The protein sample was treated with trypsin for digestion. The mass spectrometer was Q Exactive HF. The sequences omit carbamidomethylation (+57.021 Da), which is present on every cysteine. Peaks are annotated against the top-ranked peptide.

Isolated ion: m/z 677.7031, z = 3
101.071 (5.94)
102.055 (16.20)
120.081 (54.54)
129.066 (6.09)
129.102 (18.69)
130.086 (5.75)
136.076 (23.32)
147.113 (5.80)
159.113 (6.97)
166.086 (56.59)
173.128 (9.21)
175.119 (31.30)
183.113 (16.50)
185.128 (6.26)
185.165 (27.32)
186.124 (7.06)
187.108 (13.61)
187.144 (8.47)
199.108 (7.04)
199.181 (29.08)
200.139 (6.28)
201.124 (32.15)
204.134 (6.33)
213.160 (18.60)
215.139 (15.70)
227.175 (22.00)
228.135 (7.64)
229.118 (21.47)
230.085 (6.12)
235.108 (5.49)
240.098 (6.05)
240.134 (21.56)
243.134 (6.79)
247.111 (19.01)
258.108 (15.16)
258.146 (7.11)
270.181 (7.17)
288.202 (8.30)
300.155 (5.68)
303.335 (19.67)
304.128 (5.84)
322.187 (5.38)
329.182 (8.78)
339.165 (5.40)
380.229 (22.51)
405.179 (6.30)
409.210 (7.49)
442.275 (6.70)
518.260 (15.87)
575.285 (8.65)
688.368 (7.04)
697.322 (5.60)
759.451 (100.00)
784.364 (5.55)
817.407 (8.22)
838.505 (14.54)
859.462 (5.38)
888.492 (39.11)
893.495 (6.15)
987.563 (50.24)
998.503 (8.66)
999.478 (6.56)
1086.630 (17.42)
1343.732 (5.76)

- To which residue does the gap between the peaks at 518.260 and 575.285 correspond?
  The spacing of 57.025 matches glycine (G), whose residue mass is 57.021.

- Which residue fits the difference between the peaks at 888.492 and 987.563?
  Between the peaks lies a gap of 99.071, matching valine (V), for which the residue mass is 99.068.

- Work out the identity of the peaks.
  immonium Q	101.071
immonium E	102.055
y1-H2O	129.102
y1-NH3	130.086
immonium Y	136.076
y1	147.113
b2-CH4SO	183.113
b2	247.111
internal GIE	300.155
internal SAIG	329.182
y6^2	380.229
b4	405.179
b5	518.260
b6	575.285
b7	688.368
y6	759.451
b8	817.407
y7	888.492
y8	987.563
y9	1086.630
y11	1343.732

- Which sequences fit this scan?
  VM[+15.9949]SAIGIEQVVEPYVRPK
Probability: 99%